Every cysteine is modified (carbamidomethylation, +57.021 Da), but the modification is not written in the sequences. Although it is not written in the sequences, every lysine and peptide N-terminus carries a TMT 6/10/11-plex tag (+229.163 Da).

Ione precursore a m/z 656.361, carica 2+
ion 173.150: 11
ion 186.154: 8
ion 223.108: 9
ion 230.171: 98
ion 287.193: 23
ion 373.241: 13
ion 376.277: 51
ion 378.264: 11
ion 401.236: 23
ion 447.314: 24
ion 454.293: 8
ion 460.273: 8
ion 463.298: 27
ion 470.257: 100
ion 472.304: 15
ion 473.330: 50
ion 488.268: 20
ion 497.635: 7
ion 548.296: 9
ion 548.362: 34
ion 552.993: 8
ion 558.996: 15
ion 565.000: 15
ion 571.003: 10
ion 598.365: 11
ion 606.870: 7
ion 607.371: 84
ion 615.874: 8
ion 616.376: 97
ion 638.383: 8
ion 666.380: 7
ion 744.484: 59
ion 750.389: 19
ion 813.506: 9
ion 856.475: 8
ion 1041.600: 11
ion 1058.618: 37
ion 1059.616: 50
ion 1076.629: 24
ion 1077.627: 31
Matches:
* GNS[+79.9663]PVTAK	high, 99%
Modifications: phosphorylation on S3
Monoisotopic mass: 1310.7001 Da
Intensity explained: 49%
Backbone bonds with an ion: 6 of 7
Protein match: p21-activated protein kinase-interacting protein 1 (Pak1ip1, Q9DCE5)
Protein's organism: Mus musculus
Measured neutral mass: 1310.707 Da
Stretches of unproven order: P4-V5
Fragment assignments:
b3-H3PO4: 470.257
whole tag: 230.171
precursor-H3PO4++: 607.371
y5: 744.484
y1: 376.277
y3: 548.362
y2: 447.314
b1: 287.193
b2: 401.236
a2: 373.241
y6-H3PO4: 813.506
b5-H3PO4: 666.380

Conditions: Sample source (organism): Mus musculus.